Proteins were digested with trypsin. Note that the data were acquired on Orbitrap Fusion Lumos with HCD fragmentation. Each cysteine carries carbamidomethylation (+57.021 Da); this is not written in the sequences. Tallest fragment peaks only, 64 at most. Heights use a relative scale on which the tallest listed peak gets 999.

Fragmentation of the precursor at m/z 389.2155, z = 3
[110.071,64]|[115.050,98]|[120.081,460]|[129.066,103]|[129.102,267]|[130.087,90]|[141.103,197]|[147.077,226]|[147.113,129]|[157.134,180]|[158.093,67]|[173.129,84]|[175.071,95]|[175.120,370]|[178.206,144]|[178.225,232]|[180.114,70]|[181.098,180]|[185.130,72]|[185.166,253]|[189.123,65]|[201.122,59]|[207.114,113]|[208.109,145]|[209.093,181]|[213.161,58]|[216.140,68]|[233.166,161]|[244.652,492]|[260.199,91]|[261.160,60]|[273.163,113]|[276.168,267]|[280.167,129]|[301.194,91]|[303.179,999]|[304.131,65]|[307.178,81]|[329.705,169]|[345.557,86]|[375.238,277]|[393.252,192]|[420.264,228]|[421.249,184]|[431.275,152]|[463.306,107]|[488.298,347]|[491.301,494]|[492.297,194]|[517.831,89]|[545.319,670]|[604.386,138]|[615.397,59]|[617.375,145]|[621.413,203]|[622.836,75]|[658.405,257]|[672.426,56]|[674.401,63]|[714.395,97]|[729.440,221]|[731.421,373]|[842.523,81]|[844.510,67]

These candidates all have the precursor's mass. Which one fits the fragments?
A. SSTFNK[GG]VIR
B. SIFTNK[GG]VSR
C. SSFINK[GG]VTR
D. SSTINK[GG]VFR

Choice C (SSFINK[GG]VTR). b and y ions matched in the spectrum: 2 for A, 2 for B, 7 for C and 3 for D.

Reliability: high, 99%
Peak identities:
120.081: imm F
147.077: a2
158.093: y1-17
175.071: b2
175.120: y1
276.168: y2
304.131: b3-18
375.238: y3
617.375: y4
714.395: y5-17
731.421: y5
844.510: y6